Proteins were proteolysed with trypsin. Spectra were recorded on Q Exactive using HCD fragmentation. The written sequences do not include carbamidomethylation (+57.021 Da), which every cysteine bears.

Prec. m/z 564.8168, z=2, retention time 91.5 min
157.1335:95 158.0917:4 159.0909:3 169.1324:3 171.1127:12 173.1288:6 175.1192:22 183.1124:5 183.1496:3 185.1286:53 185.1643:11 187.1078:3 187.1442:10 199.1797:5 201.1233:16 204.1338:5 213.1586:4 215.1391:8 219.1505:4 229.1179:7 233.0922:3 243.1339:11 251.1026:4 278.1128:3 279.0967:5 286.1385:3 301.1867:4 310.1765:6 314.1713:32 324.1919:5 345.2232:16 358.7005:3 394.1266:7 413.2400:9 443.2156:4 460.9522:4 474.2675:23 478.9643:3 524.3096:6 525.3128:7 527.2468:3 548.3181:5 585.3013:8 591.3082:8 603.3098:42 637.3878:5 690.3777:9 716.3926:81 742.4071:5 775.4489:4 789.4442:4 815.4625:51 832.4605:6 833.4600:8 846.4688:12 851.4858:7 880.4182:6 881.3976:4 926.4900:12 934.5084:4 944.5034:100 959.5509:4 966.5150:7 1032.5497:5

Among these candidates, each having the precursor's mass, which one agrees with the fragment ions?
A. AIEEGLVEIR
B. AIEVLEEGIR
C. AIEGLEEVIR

B, namely AIEVLEEGIR.

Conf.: 99%
Annotation: a2 = 157.1335, y1-NH3 = 158.0917, int. GI = 171.1127, y1 = 175.1192, b2 = 185.1286, int. VL-CO = 185.1643, int. EV-CO = 201.1233, int. VL = 213.1586, int. IE-CO = 215.1391, int. EV = 229.1179, int. IE = 243.1339, b3 = 314.1713, y3 = 345.2232, y6 2+ = 358.7005, b4 = 413.2400, y4 = 474.2675, y5-H2O = 585.3013, y5 = 603.3098, y6 = 716.3926, y7 = 815.4625, y8-H2O = 926.4900, y8 = 944.5034